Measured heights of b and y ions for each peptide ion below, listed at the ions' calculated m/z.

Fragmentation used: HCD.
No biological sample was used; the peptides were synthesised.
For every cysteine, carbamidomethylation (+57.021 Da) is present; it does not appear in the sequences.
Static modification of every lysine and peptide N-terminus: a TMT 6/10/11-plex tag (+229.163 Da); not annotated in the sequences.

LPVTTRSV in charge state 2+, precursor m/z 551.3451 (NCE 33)
118.086	1 y1
205.118	7 y2
343.254	83 b1
361.219	1 y3
380.222	2 y7++
440.307	1 b2
449.290	29 b6++
462.267	1 y4
492.806	8 b7++
539.375	10 b3
563.315	3 y5
640.423	8 b4
662.383	2 y6
741.471	4 b5
759.436	100 y7

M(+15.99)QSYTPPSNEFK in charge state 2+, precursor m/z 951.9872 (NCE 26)
376.276	18 y1
377.206	10 b1
505.264	6 b2
523.344	16 y2
592.296	6 b3
652.387	6 y3
755.360	14 b4
766.430	3 y4
853.462	3 y5
856.407	49 b5
950.514	7 y6
1047.567	100 y7
1137.545	2 b8
1148.615	20 y8
1251.588	1 b9
1311.678	7 y9
1380.630	6 b10
1398.710	8 y10
1526.769	6 y11
1527.699	5 b11

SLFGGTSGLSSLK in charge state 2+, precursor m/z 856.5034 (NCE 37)
317.202	100 b1
376.276	92 y1
430.286	92 b2
489.360	33 y2
576.392	38 y3
577.355	53 b3
634.376	27 b4
663.424	53 y4
691.398	24 b5
776.508	12 y5
792.445	20 b6
833.529	26 y6
879.477	17 b7
920.561	24 y7
936.499	28 b8
1021.609	20 y8
1049.583	23 b9
1078.631	15 y9
1135.652	38 y10
1136.615	25 b10
1223.647	12 b11
1282.720	28 y11
1336.731	8 b12
1395.804	10 y12

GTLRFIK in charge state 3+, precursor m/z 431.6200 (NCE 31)
245.184	4 y2++
287.192	4 b1
329.216	55 b4++
376.276	100 y1
388.239	34 b2
396.768	1 y4++
402.750	10 b5++
453.310	4 y5++
459.292	13 b6++
489.360	49 y2
501.323	25 b3
503.834	3 y6++
636.428	52 y3

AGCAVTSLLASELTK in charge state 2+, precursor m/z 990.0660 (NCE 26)
301.207	44 b1
358.229	15 b2
376.276	91 y1
477.323	61 y2
518.259	31 b3
589.297	45 b4
590.407	69 y3
688.365	100 b5
719.450	26 y4
789.413	51 b6
806.482	77 y5
876.445	35 b7
877.519	86 y6
1102.613	72 b9
1173.650	52 b10
1190.719	41 y9
1291.767	72 y10
1389.724	27 b12
1390.835	25 y11
1502.809	25 b13
1603.856	20 b14
1621.903	10 y13
1678.925	17 y14